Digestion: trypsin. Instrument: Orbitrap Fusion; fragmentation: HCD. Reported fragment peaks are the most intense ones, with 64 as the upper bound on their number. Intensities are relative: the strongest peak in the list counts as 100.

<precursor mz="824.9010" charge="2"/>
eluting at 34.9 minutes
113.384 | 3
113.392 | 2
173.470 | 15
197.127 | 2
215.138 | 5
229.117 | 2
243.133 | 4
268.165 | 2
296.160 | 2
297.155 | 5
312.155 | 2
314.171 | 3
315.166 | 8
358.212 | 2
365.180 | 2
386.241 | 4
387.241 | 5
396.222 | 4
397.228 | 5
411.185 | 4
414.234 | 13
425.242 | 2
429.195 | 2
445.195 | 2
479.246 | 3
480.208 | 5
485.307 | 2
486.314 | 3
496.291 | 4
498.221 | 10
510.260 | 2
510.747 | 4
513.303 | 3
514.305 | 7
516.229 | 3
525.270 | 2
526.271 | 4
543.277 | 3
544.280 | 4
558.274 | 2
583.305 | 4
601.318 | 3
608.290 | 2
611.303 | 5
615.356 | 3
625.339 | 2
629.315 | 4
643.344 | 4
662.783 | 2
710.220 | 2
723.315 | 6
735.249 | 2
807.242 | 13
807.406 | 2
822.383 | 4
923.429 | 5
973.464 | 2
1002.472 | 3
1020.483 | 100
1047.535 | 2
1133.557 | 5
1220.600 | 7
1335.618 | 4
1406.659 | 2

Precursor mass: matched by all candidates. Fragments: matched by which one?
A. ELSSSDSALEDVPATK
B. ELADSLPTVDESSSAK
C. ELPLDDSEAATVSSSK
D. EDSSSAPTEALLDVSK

Option: B; peptide: ELADSLPTVDESSSAK.

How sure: almost certain
Explained peaks: 215.138 a2, 243.133 b2, 296.160 b3-H2O, 314.171 b3, 411.185 b4-H2O, 429.195 b4, 445.195 internal-TVDE, 479.246 y5, 498.221 b5-H2O, 510.747 y10++, 516.229 b5, 558.274 y11-H2O++, 601.318 a6, 608.290 y6, 611.303 b6-H2O, 629.315 b6, 723.315 y7, 822.383 y8, 923.429 y9, 1002.472 y10-H2O, 1020.483 y10, 1133.557 y11, 1220.600 y12, 1335.618 y13, 1406.659 y14